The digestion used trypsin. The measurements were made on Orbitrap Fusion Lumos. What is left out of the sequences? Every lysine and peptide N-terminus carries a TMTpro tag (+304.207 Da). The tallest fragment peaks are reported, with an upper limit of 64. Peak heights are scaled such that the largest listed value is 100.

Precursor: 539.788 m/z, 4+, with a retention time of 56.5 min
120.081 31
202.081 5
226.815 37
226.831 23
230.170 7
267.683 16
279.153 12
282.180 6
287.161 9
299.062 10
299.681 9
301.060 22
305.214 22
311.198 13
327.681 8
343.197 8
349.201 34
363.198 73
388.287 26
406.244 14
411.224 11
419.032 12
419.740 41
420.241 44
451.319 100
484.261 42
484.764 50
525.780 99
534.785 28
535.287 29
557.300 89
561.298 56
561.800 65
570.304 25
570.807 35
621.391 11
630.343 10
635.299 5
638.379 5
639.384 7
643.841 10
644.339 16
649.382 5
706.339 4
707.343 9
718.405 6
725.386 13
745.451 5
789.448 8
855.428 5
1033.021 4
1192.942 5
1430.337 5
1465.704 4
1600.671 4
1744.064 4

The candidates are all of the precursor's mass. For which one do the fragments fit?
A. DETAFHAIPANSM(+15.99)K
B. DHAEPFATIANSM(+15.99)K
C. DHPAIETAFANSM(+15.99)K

C

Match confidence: 99%
Matched peaks: [(451.319, "y1"), (299.681, "y2^2"), (343.197, "y3^2"), (420.241, "b1"), (557.300, "b2"), (279.153, "b2^2"), (327.681, "b3^2"), (725.386, "b4"), (363.198, "b4^2"), (419.740, "b5^2"), (484.261, "b6^2"), (534.785, "b7^2"), (570.304, "b8^2"), (643.841, "b9^2"), (267.683, "y2-CH4SO^2"), (621.391, "y3-CH4SO"), (311.198, "y3-CH4SO^2"), (525.780, "b7-H2O^2"), (561.298, "b8-H2O^2"), (535.287, "parent-H2O^4"), (202.081, "internal NS"), (282.180, "internal PAI"), (411.224, "internal PAIE"), (120.081, "immonium F"), (305.214, "tag ion"), (484.764, "b6^2 isotope"), (561.800, "b8-H2O^2 isotope"), (644.339, "b9^2 isotope")]